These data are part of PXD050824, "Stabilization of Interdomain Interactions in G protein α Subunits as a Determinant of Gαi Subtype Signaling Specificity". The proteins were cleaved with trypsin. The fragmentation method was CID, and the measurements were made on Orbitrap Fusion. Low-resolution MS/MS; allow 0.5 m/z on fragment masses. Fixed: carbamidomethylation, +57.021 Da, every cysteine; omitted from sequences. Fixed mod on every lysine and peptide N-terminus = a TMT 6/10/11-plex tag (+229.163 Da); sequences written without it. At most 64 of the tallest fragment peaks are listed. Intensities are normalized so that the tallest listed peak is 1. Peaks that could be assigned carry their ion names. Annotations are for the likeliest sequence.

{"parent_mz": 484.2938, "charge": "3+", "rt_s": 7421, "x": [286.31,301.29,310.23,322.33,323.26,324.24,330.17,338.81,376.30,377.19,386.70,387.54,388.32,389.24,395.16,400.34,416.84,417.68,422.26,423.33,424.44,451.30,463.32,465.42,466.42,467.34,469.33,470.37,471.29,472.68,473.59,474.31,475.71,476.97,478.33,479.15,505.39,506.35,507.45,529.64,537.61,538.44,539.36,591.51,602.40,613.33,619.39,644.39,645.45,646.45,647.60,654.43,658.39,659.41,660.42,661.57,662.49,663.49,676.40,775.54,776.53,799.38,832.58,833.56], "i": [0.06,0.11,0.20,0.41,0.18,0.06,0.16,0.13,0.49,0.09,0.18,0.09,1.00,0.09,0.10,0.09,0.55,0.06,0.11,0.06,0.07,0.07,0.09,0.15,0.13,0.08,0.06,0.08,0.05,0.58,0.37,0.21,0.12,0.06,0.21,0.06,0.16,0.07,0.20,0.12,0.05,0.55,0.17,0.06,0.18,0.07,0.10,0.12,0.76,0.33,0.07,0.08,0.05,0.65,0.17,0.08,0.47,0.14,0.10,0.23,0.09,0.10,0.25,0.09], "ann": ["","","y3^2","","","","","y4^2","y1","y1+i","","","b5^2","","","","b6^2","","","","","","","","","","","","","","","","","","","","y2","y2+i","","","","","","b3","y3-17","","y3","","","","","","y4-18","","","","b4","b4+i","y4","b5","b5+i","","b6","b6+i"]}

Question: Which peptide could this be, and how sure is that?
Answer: FLTALGNEK (prob. 99%)

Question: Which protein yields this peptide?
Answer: Histone-lysine N-methyltransferase SETD2 (SETD2, Q9BYW2), residues 88 to 96.

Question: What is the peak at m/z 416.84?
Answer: The peak at m/z 416.84 is assigned to b6^2, which represents the first 6 residues (FLTALG), charge 2+.

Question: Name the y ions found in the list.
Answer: y1, y2, y3 and y4.